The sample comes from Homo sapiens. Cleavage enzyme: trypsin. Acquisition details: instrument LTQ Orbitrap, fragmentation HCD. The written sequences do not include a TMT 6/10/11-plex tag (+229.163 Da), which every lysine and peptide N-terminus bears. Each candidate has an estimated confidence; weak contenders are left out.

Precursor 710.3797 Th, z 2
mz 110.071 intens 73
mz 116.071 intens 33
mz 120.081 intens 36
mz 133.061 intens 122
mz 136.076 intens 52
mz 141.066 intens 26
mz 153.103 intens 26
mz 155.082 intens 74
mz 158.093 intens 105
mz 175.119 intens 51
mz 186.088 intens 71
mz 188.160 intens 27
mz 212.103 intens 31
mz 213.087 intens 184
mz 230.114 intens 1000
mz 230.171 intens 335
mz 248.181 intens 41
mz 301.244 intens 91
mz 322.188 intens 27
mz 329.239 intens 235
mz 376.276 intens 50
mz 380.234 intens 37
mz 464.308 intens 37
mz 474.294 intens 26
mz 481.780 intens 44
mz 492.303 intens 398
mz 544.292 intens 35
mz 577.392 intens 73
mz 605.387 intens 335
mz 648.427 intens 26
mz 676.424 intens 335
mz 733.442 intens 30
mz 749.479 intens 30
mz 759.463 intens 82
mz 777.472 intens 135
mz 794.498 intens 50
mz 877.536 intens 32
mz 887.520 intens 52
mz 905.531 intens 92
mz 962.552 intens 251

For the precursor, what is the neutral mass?
1418.745 Da, found by subtracting 1.00728 from the m/z and multiplying the difference by 2.

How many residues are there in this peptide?
A total of 11 residues.

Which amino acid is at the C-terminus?
Asparagine, written N.

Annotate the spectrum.
y1 133.061
Imm-Y 136.076
internal-GP 155.082
internal-QG-CO 158.093
internal-QG 186.088
y2-H2O 212.103
y2-NH3 213.087
y2 230.114
tag ion 230.171
a1 301.244
b1 329.239
a2 464.308
b2-H2O 474.294
b2 492.303
a3 577.392
b3 605.387
a4 648.427
b4 676.424
a5 749.479
b5-H2O 759.463
b5 777.472
a6 877.536
b6-H2O 887.520
b6 905.531
b7 962.552

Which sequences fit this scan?
VYIATQGPMPN (high)

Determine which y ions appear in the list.
y1 and y2.

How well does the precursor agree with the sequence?
The theoretical m/z is 710.3788, which gives an error of +1.2 ppm.